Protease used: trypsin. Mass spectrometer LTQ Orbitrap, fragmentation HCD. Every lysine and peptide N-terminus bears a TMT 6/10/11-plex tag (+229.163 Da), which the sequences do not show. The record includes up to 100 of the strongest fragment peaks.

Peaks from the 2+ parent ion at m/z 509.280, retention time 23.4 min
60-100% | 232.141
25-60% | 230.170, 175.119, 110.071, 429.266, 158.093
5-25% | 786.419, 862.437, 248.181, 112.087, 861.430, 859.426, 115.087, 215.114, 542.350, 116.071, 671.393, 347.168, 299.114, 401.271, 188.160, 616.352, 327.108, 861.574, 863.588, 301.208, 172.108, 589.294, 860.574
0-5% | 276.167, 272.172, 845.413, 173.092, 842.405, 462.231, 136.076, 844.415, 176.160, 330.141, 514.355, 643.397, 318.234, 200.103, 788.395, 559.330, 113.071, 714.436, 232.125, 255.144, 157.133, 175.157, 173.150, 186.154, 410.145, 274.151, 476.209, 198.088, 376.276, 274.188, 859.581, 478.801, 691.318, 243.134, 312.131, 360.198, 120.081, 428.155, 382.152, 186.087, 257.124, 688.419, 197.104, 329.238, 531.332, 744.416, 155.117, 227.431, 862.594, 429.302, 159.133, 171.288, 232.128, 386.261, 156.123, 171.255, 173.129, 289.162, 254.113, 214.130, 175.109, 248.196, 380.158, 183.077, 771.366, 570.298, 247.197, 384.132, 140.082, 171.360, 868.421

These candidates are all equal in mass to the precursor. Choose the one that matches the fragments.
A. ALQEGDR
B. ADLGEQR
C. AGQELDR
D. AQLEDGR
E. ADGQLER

(D)

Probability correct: 0.99
Labelled peaks: 112.087 immonium R-NH3, 158.093 y1-NH3, 175.119 y1, 214.130 y2-H2O, 215.114 y2-NH3, 230.170 tag ion, 232.141 y2, 243.134 LE internal, 301.208 b1, 330.141 y3-NH3, 347.168 y3, 401.271 a2, 429.266 b2, 476.209 y4, 514.355 a3, 542.350 b3, 589.294 y5, 643.397 a4, 671.393 b4, 786.419 b5